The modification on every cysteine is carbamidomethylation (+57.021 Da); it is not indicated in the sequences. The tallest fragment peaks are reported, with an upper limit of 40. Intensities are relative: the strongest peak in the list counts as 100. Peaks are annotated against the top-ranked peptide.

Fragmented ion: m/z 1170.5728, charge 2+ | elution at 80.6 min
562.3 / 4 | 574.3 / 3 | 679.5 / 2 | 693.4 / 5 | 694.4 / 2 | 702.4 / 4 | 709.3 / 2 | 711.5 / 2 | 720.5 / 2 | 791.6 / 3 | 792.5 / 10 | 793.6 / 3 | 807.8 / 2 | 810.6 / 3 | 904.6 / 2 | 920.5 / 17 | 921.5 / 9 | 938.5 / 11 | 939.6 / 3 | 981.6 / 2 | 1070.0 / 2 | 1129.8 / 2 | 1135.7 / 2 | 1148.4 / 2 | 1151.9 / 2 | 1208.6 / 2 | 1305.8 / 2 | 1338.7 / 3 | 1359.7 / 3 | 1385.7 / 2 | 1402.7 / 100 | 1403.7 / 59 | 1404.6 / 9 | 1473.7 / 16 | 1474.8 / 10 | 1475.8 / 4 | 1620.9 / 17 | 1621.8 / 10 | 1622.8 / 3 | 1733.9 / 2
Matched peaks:
b6-18 702.4
b6 720.5
b8-18 920.5
b8 938.5
b8 13C 939.6
y8 981.6
y11 1305.8
b12 1359.7
y12-17 1385.7
y12 1402.7
y12 13C 1403.7
y13 1473.7
y13 13C 1474.8
y14 1620.9
y14 13C 1621.8
y15 1733.9
Match: FMVQTIFAPPNISDM(+15.99)EAVWK (fairly high, 90%)
Elemental formula: C108H162N24O30S2
Error: -0.8 ppm
Share of listed intensity explained: 76%
Protein: Vesicle-associated membrane protein-associated protein A (Vapa, Q9WV55)
Location: 95-114
Order not shown by the fragments: F1-T5, P10-I12, S13-K20

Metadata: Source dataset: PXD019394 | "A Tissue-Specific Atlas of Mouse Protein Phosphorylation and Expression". The analysed material came from Mus musculus. Recorded for this sample: run type: fraction series; material: brain; extract: whole proteome, in-gel tryptic digest; fraction: 10. Enzyme used for proteolysis: trypsin. Recorded with CID fragmentation (instrument: LTQ Orbitrap). Fragment tolerance: 0.5 m/z.